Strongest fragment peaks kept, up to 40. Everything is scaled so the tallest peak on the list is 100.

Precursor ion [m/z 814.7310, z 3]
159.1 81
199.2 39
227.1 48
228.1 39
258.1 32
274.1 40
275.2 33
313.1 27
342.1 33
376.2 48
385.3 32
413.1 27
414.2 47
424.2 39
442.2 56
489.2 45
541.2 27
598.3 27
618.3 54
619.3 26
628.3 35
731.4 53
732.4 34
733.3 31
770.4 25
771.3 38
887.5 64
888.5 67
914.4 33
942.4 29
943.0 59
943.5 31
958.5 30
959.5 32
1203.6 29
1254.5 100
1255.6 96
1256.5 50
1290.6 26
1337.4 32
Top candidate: EGSWVGLSSPEGEFAGVLELTQK, carrying a sodium ion in place of a proton (+21.982 Da) at an undetermined site
Probability correct: 90%
Protein's organism: Trichodesmium erythraeum
Labelled peaks:
275.2 → y2
376.2 → y3
489.2 → y4
618.3 → y5
731.4 → y6
887.5 → y8
958.5 → y9
770.4 → y14^2
914.4 → y17^2
943.0 → y18^2
274.1 → b3
1337.4 → b13
442.2 → b4-H2O
541.2 → b5-H2O
598.3 → b6-H2O
159.1 → immonium W
619.3 → y5 iso1

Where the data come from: Sampled organism(s): Trichodesmium erythraeum IMS101. Recorded for this sample: strain: IMS101. Cleavage enzyme: trypsin. Source instrument: Orbitrap Fusion. Expect fragment mass errors of up to 0.5 m/z.